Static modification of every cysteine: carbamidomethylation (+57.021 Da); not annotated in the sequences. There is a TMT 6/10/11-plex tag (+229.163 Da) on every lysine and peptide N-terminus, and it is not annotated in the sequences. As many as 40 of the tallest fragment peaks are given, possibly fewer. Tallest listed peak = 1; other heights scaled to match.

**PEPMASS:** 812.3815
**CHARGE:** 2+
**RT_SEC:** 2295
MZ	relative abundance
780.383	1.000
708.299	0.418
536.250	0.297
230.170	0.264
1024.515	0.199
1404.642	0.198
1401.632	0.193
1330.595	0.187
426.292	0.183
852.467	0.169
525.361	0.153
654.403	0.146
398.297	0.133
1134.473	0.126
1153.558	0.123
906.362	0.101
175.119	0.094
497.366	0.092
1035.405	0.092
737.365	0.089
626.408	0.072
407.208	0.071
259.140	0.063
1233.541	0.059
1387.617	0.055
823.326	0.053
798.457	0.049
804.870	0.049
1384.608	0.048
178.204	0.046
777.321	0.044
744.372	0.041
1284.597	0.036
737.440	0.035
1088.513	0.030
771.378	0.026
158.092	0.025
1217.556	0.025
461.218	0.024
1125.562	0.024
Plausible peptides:
* PVVEM[+15.9949]DGDEMTR	99%
Calculated monoisotopic mass: 1622.7483 Da; Precursor error: +0.1 ppm; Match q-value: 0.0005; Source protein: Isocitrate dehydrogenase [NADP], mitochondrial (Idh2, P54071); Precursor neutral mass: 1622.748 Da
Identified fragments: {"y1-NH3": 158.09, "y1": 175.12, "tag ion": 230.17, "y2-NH3": 259.14, "a2": 398.30, "y3": 407.21, "b2": 426.29, "a3": 497.37, "b3": 525.36, "y4": 536.25, "a4": 626.41, "b4": 654.40, "y6": 708.30, "b5-CH4SO": 737.44, "precursor-CH4SO 2+": 780.38, "y7": 823.33, "b6-CH4SO": 852.47, "y8-CH4SO": 906.36, "b8-CH4SO": 1024.52, "y9-CH4SO": 1035.41, "b8": 1088.51, "y10-CH4SO": 1134.47, "b9-CH4SO": 1153.56, "b9": 1217.56, "y11-CH4SO": 1233.54, "b10-CH4SO": 1284.60, "b10-H2O": 1330.60}

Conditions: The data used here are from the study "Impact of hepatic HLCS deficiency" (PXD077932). The sample derives from Mus musculus. Recorded for this sample: run type: fraction series; material: liver; genotype: Hlcs floxed; time: 24 h fasted; tmt mix: eGFP-injected control and iCre-injected Hlcs liver knockout; fraction: 4. The protease here was trypsin. Instrument and fragmentation method: Orbitrap Fusion Lumos, HCD.